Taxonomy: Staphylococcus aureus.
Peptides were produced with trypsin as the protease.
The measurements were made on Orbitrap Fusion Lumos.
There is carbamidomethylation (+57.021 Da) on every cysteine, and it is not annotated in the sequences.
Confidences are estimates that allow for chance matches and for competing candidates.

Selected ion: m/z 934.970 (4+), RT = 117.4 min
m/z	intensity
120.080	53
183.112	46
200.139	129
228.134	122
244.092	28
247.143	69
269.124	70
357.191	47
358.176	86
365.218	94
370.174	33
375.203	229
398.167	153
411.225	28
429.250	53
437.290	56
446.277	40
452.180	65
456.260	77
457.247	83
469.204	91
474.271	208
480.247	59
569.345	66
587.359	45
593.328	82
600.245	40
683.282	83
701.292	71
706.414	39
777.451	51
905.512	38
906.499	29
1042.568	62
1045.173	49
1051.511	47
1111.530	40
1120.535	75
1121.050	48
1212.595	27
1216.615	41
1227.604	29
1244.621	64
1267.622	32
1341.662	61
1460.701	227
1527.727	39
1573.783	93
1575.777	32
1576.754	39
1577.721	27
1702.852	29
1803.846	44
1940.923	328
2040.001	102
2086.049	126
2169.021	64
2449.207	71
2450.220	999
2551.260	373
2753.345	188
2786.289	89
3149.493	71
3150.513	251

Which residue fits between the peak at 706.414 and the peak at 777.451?
The two peaks differ by 71.037; this matches alanine (A), residue mass 71.037.

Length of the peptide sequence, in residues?
A total of 34 residues.

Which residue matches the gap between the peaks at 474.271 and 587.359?
Subtraction gives 113.088, which matches the residue mass of leucine or isoleucine (L/I) (113.084).

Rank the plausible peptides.
QVFVIPGNEAMTPIAEVHTEISESDHQAILDFAK (prob. 99%)

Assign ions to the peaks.
ion	m/z
immonium F	120.08
y3^2	183.11
a2	200.14
b2	228.13
internal NE	244.09
internal VF	247.14
internal PGN	269.12
b3-H2O	357.19
b3-NH3	358.18
y3	365.22
b3	375.20
internal PGNE	398.17
internal PIAE	411.23
a4	446.28
b4-H2O	456.26
b4-NH3	457.25
internal PGNEA	469.20
b4	474.27
y4	480.25
b5-H2O	569.35
b5	587.36
y5	593.33
internal PGNEAM	600.25
y6	706.41
y7	777.45
y8	905.51
y9	1042.57
y20-H2O^2	1111.53
y20^2	1120.54
y22-H2O^2	1216.62
y11-NH3	1227.60
y11	1244.62
y23-NH3^2	1267.62
y24^2	1341.66
y13	1460.70
y14	1573.78
y29^2	1575.78
y15	1702.85
y17	1940.92
y18	2040.00
y19	2169.02
y22	2450.22
y23	2551.26
y25	2753.35
y29	3150.51

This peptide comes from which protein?
Phosphoribosylamine--glycine ligase (purD, A0A811I546), residues 27 to 60.